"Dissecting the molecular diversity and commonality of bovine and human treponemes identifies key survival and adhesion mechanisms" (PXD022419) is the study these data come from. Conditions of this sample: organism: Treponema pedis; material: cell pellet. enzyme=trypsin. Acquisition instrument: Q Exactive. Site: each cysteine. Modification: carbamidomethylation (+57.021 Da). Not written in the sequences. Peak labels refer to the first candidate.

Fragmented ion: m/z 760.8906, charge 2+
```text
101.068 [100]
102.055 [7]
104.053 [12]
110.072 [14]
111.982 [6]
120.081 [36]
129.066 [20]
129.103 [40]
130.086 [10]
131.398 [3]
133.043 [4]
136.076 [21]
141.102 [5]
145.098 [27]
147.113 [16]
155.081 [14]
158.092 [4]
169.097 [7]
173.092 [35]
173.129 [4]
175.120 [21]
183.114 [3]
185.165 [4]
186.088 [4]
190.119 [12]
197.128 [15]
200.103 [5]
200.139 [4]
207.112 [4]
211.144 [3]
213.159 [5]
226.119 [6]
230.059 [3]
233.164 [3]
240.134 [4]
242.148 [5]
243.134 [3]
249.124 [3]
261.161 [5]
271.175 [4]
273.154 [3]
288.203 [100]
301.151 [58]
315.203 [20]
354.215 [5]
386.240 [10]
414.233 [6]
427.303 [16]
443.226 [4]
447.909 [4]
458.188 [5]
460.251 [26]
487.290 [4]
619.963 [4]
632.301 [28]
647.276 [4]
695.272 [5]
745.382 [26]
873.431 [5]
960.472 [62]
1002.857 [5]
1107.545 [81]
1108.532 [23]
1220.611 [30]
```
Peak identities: y2 = 288.203; y10 = 1107.545; y9 = 960.472; b3 = 301.151; imm(F) = 120.081; b2 = 173.092; y11 = 1220.611; y6 = 632.301; a2 = 145.098; y4 = 460.251; y7 = 745.382; y1 = 175.120; b2-H2O = 155.081; a4 = 386.240; b4 = 414.233; y8 = 873.431; internal-IF = 261.161; internal-AQ = 200.103; internal-QI = 242.148; y4-NH3 = 443.226; y2-NH3 = 271.175; y1-NH3 = 158.092; a3 = 273.154; internal-IF-CO = 233.164
Ranking:
1. TAQIFSQLGDGDLR: confident, 99%
Modifications: none
Chemical formula: C65H105N19O23
Calculated monoisotopic mass: 1519.7631 Da
Mass error: +2.4 ppm
Intensity explained: 58%
Bond coverage: 10 of 13
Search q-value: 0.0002
Observed mass: 1519.767 Da